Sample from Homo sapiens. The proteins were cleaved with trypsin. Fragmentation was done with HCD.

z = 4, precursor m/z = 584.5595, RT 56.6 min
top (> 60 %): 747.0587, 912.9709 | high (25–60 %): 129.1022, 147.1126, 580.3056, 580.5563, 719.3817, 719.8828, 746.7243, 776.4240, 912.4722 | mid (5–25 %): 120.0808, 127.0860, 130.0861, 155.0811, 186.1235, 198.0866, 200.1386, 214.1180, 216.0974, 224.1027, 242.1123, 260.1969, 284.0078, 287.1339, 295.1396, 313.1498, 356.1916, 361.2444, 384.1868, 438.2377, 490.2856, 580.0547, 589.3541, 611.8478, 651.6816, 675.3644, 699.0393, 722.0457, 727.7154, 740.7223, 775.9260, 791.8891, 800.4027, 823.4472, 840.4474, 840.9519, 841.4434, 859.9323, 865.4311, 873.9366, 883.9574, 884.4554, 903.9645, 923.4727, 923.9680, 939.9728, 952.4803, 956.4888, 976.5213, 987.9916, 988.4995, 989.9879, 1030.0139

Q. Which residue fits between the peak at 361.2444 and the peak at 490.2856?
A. The match is glutamate (E): gap 129.0412, residue mass 129.0426.

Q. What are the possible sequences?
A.
1. PGSAAKGSELSERIESFVETLK | 99%

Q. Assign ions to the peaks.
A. 120.0808 immonium F, 127.0860 a2, 129.1022 y1-H2O, 130.0861 y1-NH3, 147.1126 y1, 155.0811 b2, 186.1235 internal KG, 198.0866 internal GSA-H2O, 200.1386 internal AK, 214.1180 a3, 216.0974 internal GSA, 224.1027 b3-H2O, 242.1123 b3, 260.1969 y2, 287.1339 internal GSAA, 295.1396 b4-H2O, 313.1498 b4, 356.1916 a5, 361.2444 y3, 384.1868 b5, 490.2856 y4, 580.0547 prec-H2O⁴⁺, 580.3056 prec-NH3⁴⁺, 580.5563 prec-NH3⁴⁺ 13C, 589.3541 y5, 719.3817 y12²⁺, 719.8828 y12²⁺ 13C, 727.7154 y20³⁺, 746.7243 y21³⁺, 747.0587 y21³⁺ 13C, 775.9260 y13²⁺, 776.4240 y13²⁺ 13C, 791.8891 b16-NH3²⁺, 800.4027 b16²⁺, 823.4472 y7, 840.4474 y14²⁺, 840.9519 y14²⁺ 13C, 865.4311 b17-NH3²⁺, 873.9366 b17²⁺, 883.9574 y15²⁺, 884.4554 y15²⁺ 13C, 903.9645 y16-NH3²⁺, 912.4722 y16²⁺, 912.9709 y16²⁺ 13C, 923.4727 b18²⁺, 923.9680 b18²⁺ 13C, 976.5213 y17²⁺, 987.9916 b19²⁺, 988.4995 b19²⁺ 13C